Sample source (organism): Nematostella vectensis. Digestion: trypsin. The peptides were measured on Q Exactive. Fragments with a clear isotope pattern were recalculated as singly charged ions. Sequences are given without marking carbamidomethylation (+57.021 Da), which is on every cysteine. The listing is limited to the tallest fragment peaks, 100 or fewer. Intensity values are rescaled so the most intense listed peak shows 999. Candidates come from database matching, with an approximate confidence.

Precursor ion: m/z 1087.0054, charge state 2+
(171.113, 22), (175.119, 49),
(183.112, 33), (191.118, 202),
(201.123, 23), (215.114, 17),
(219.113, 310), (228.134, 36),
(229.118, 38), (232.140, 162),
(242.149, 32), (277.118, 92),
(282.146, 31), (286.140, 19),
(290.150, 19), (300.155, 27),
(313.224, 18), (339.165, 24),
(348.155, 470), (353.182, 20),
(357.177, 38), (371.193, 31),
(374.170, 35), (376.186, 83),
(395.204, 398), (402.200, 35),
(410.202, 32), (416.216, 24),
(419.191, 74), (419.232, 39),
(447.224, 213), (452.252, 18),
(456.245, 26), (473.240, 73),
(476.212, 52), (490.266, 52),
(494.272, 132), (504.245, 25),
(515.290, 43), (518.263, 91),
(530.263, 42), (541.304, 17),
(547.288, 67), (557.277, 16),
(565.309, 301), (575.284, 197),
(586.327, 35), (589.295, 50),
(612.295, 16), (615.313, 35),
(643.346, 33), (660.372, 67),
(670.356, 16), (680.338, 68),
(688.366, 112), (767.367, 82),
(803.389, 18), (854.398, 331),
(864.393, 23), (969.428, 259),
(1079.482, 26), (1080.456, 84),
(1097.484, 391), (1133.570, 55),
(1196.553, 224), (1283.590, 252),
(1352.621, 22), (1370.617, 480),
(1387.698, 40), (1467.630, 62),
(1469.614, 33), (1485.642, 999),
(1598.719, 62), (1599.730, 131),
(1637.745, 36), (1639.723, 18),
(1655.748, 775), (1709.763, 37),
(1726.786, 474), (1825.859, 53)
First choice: AFEVAGIDSSVQDSSDAVYGR
Assignment confidence: 0.99
Modified residues: none | Mass error: -0.4 ppm | Share of listed intensity explained: 88% | Bonds covered: 19 of 20 | Precursor neutral mass: 2171.996 Da | Order not fixed by the main ion series: A1-F2
Peak labels: 171.113 -> internal VA | 175.119 -> y1 | 191.118 -> a2 | 201.123 -> internal EV-28 | 215.114 -> y2-17 | 219.113 -> b2 | 228.134 -> internal VQ | 229.118 -> internal EV | 232.140 -> y2 | 242.149 -> internal AGI | 277.118 -> internal FE | 282.146 -> internal EVA-18 | 286.140 -> internal GID | 300.155 -> internal EVA | 348.155 -> b3 | 357.177 -> internal EVAG | 376.186 -> internal FEV | 395.204 -> y3 | 402.200 -> internal SSVQ | 447.224 -> b4 | 490.266 -> a5 | 494.272 -> y4 | 518.263 -> b5 | 547.288 -> a6 | 557.277 -> b6-18 | 565.309 -> y5 | 575.284 -> b6 | 660.372 -> a7 | 670.356 -> b7-18 | 680.338 -> y6 | 688.366 -> b7 | 767.367 -> y7 | 803.389 -> b8 | 854.398 -> y8 | 969.428 -> y9 | 1079.482 -> y10-18 | 1080.456 -> y10-17 | 1097.484 -> y10 | 1196.553 -> y11 | 1283.590 -> y12 | 1370.617 -> y13 | 1467.630 -> y14-18 | 1485.642 -> y14 | 1598.719 -> y15 | 1637.745 -> y16-18 | 1655.748 -> y16 | 1709.763 -> y17-17 | 1726.786 -> y17 | 1825.859 -> y18